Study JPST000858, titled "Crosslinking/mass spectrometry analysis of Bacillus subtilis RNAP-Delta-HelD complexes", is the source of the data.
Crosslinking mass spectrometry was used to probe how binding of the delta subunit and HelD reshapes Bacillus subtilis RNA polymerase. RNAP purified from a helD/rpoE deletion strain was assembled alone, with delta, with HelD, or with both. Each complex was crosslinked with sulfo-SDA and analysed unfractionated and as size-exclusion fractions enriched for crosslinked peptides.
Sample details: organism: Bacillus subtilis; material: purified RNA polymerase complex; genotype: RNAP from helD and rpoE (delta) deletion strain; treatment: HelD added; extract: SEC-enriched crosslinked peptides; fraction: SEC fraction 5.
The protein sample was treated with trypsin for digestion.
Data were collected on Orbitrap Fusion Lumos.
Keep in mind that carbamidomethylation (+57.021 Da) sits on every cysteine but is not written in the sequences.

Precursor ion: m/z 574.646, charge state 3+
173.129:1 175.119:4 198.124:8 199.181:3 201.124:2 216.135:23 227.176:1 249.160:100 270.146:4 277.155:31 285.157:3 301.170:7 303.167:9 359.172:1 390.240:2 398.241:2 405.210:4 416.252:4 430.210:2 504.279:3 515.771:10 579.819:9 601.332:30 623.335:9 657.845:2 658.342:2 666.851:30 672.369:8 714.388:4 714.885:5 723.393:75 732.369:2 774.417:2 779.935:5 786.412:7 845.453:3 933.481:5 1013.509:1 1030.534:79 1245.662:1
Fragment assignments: 175.119 y1 +R | 405.210 y3 +TE | 504.279 y4 +V | 601.332 y5 +P | 301.170 y5++ | 672.369 y6 +A | 786.412 y7 +N | 933.481 y8 +F | 1030.534 y9 +P | 515.771 y9++ | 579.819 y10++ +K | 1245.662 y11 +S | 623.335 y11++ | 666.851 y12++ +S | 723.393 y13++ +I | 779.935 y14++ +I | 277.155 b2 +YI | 390.240 b3 +I | 774.417 b14++ | 1013.509 y9-NH3 | 657.845 y12-H2O++ | 658.342 y12-NH3++ | 714.388 y13-H2O++ | 714.885 y13-NH3++ | 249.160 a2 | 173.129 int IS-CO | 198.124 int SK-H2O | 199.181 int II-CO | 201.124 int IS | 216.135 int SK | 227.176 int II | 285.157 int SSK-H2O | 303.167 int SSK | 359.172 int PFN | 416.252 int ISSK | 430.210 int PFNA
Ranked matches:
- YIISSKPFNAPVTER (99%)
Modified residues: none; Theoretical neutral mass: 1720.9148 Da; Intensity explained: 98%; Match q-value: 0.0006